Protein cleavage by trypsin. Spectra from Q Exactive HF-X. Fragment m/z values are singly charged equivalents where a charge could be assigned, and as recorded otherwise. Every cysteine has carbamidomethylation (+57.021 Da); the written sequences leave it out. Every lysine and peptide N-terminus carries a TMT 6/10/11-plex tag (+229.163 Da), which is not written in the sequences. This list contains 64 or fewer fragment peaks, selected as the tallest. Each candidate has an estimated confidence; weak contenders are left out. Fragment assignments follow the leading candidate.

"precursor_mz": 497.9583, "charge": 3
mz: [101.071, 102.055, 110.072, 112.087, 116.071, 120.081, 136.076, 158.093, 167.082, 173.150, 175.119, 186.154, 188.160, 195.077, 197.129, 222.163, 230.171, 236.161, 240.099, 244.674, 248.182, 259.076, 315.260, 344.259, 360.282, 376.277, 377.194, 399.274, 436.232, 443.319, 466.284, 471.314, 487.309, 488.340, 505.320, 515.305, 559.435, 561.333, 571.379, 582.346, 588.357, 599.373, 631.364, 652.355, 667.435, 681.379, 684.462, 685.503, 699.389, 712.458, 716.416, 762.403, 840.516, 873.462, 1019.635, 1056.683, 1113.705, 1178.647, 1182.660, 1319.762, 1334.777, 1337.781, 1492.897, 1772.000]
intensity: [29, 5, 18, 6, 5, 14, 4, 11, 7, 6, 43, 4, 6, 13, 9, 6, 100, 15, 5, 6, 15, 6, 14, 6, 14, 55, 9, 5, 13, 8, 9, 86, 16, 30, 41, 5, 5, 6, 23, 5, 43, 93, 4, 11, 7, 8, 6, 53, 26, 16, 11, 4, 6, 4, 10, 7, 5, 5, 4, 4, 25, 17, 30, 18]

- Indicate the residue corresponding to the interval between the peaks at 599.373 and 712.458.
  The observed gap, 113.085, agrees with the residue mass of leucine or isoleucine (L/I), 113.084.

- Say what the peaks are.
  376.277 = y1 +K; 505.320 = y2 +E; 652.355 = y3 +M[Oxidation]; 471.314 = b2 +LQ; 599.373 = b3 +Q; 712.458 = b4 +L; 840.516 = b5 +Q; 487.309 = y2-H2O; 588.357 = y3-CH4SO; 716.416 = y4-CH4SO; 762.403 = y4-H2O; 582.346 = b3-NH3; 315.260 = a1; 443.319 = a2; 571.379 = a3; 684.462 = a4; 101.071 = immonium Q; 102.055 = immonium E; 230.171 = tag ion

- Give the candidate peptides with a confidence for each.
  LQQLQM[Oxidation]EK [very strong]

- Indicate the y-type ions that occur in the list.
  y1, y2 and y3.

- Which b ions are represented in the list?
  b2, b3, b4 and b5.